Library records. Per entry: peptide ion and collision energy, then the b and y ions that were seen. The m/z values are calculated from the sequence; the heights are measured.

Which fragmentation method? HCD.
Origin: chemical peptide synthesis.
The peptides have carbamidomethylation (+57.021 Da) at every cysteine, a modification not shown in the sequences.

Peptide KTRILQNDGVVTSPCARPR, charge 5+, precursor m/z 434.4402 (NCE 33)
472.740=100 "y8^2+"
522.274=61 "y9^2+"
378.700=46 "y6^2+"
422.216=45 "y7^2+"
175.119=37 "y1"
513.788=31 "b9^2+"
563.322=13 "b10^2+"
427.764=11 "b7^2+"
485.277=10 "b8^2+"
272.172=9 "y2"
428.273=6 "y3"
1026.569=5 "b9"
370.742=4 "b6^2+"
756.393=4 "y6"
306.713=3 "b5^2+"
330.174=3 "y5^2+"
499.310=3 "y4"
571.809=3 "y10^2+"
612.419=3 "b5"
659.341=3 "y5"
740.478=3 "b6"
386.251=2 "b3"
969.548=2 "b8"
252.803=1 "y6^3+"

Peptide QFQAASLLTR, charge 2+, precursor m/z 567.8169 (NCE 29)
731.441=100 "y7"
859.500=80 "y8"
660.404=78 "y6"
589.367=69 "y5"
276.134=26 "b2"
389.251=18 "y3"
502.335=16 "y4"
276.167=13 "y2"
404.193=10 "b3"
175.119=9 "y1"
1006.568=7 "y9"
430.253=3 "y8^2+"
475.230=2 "b4"
503.788=1 "y9^2+"

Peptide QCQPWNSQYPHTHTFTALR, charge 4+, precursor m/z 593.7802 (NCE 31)
590.815=100 "y10^2+"
779.892=58 "y13^2+"
836.913=56 "y14^2+"
542.288=43 "y9^2+"
672.346=37 "y11^2+"
946.510=37 "y8"
289.096=34 "b2"
845.463=33 "y7"
1180.622=33 "y10"
652.655=30 "y16^3+"
417.155=27 "b3"
175.119=24 "y1"
460.288=24 "y4"
607.356=23 "y5"
708.404=22 "y6"
929.953=16 "y15^2+"
700.287=7 "b5"
394.212=6 "y10^3+"
736.376=6 "y12^2+"
288.203=5 "y2"
423.235=5 "y7^2+"
473.759=5 "y8^2+"
514.208=5 "b4"
1083.569=4 "y9"

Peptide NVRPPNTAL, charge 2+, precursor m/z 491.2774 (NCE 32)
678.368=100 "b6"
779.416=88 "b7"
768.436=66 "y7"
370.220=64 "b3"
132.102=59 "y1"
850.453=44 "b8"
214.119=35 "b2"
203.139=33 "y2"
390.212=33 "b7^2+"
612.335=33 "y6"
339.688=14 "b6^2+"
425.730=8 "b8^2+"
467.272=5 "b4"
234.140=4 "b4^2+"
515.282=4 "y5"
867.505=4 "y8"
564.325=3 "b5"
282.666=2 "b5^2+"
304.187=2 "y3"

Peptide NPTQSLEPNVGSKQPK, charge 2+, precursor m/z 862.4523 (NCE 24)
954.537=100 "y9"
770.368=53 "b7"
756.904=49 "y14^2+"
805.431=45 "y15^2+"
1083.579=37 "y10"
1283.695=32 "y12"
244.166=27 "y2"
1196.663=17 "y11"
441.209=16 "b4"
644.373=15 "y6"
212.103=14 "b2"
641.325=13 "b6"
706.381=12 "y13^2+"
528.241=11 "b5"
740.873=10 "b14^2+"
1411.754=10 "y13"
1480.739=10 "b14"
372.224=6 "y3"
1080.532=4 "b10"
313.151=3 "b3"
743.441=3 "y7"

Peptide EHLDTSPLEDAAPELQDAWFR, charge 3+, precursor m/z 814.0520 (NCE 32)
1161.569=100 "y9"
581.288=31 "y9^2+"
683.299=30 "b6"
579.304=24 "y4"
935.473=24 "y7"
822.389=22 "y6"
569.257=20 "b10^2+"
893.436=19 "b8"
175.119=16 "y1"
1279.580=16 "b12"
694.331=14 "y5"
1064.516=13 "y8"
1208.543=11 "b11"
267.109=10 "b2"
390.680=10 "b7^2+"
1137.506=10 "b10"
1232.606=10 "y10"
508.267=9 "y3"
322.187=8 "y2"
511.743=8 "b9^2+"
596.267=8 "b5"
380.193=7 "b3"
604.775=7 "b11^2+"
468.240=6 "y7^2+"
1022.479=6 "b9"
495.220=5 "b4"
780.352=4 "b7"

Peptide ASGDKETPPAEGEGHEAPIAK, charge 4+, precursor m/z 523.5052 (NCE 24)
653.325=100 "y13^2+"
468.237=72 "y14^3+"
689.310=40 "b7"
644.981=29 "y19^3+"
604.799=24 "y12^2+"
673.992=21 "y20^3+"
701.852=18 "y14^2+"
569.280=13 "y11^2+"
159.076=10 "b2"
393.685=9 "b8^2+"
504.759=8 "y10^2+"
435.886=5 "y13^3+"
345.159=4 "b7^2+"
411.727=3 "y8^2+"
442.211=3 "b9^2+"
588.262=3 "b6"
147.113=2 "y1"
218.150=2 "y2"
428.287=2 "y4"
477.730=2 "b10^2+"
499.324=2 "y5"
628.366=2 "y6"
752.376=2 "y15^2+"
587.632=1 "y17^3+"
786.363=1 "b8"

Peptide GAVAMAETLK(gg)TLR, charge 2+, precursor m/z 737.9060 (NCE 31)
1045.600=100 "y8"
974.563=64 "y7"
1176.641=58 "y9"
228.134=49 "b3"
845.520=41 "y6"
299.171=38 "b4"
1247.678=33 "y10"
631.389=22 "y4"
744.473=20 "y5"
389.251=19 "y3"
175.119=9 "y1"
430.212=8 "b5"
624.342=8 "y10^2+"
501.249=7 "b6"
588.824=6 "y9^2+"
288.203=5 "y2"
523.304=5 "y8^2+"
129.066=2 "b2"
487.785=2 "y7^2+"
630.292=2 "b7"
673.877=2 "y11^2+"
731.339=2 "b8"
1086.561=2 "b10"
1346.746=2 "y11"
423.264=1 "y6^2+"
844.423=1 "b9"

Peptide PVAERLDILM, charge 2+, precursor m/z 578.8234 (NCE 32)
960.518=100 "y8"
781.420=99 "b7"
894.504=98 "b8"
391.214=83 "b7^2+"
1059.587=34 "y9"
150.058=32 "y1"
1007.588=30 "b9"
197.128=29 "b2"
447.756=29 "b8^2+"
263.142=27 "y2"
889.481=8 "y7"
504.298=5 "b9^2+"
666.393=4 "b6"
760.439=4 "y6"
268.166=3 "b3"
553.309=2 "b5"

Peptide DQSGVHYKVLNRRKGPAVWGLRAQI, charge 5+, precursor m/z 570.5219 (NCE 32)
244.093=100 "b2"
657.404=89 "y6"
648.383=67 "y12^2+"
132.102=41 "y1"
742.443=41 "y19^3+"
788.129=37 "y20^3+"
669.373=26 "b18^3+"
843.484=22 "y7"
487.299=19 "y4"
688.088=19 "y18^3+"
422.245=15 "y7^2+"
600.383=15 "y5"
612.367=15 "y16^3+"
645.390=11 "y17^3+"
331.125=7 "b3"
507.298=7 "y9^2+"